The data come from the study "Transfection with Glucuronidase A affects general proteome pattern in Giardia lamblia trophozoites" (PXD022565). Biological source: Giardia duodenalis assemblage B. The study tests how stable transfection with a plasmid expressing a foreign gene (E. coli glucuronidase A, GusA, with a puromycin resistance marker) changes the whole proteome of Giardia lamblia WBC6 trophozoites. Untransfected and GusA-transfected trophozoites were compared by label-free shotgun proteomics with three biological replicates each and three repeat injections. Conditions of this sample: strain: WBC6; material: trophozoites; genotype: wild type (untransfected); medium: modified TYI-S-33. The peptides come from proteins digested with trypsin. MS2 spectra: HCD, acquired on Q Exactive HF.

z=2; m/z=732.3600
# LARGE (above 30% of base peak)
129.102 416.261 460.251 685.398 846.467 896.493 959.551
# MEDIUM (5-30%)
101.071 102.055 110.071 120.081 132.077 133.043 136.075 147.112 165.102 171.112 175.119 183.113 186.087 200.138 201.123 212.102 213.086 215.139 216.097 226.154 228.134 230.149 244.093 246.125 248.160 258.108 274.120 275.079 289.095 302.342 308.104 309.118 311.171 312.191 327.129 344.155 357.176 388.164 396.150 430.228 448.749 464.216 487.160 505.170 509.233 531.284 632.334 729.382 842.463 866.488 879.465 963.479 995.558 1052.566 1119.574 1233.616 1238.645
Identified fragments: 102.055 -> a1 | 133.043 -> imm C(cam) | 175.119 -> y1 | 213.086 -> b2-H2O | 327.129 -> b3-H2O | 357.176 -> internal DGLA | 388.164 -> internal NC(+57.02)L | 416.261 -> y4 | 487.160 -> b4-H2O | 505.170 -> b4 | 531.284 -> y5 | 632.334 -> y6 | 846.467 -> y8 | 959.551 -> y9 | 1119.574 -> y10 | 1233.616 -> y11
Peptide candidates:
* ETNC(+57.02)LITTDGLAR: 99%
Calculated mass: 1462.7086 Da
Error: -2.1 ppm
Share of listed intensity explained: 31%
Backbone bonds with an ion: 8 of 12
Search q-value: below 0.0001
Precursor neutral mass: 1462.705 Da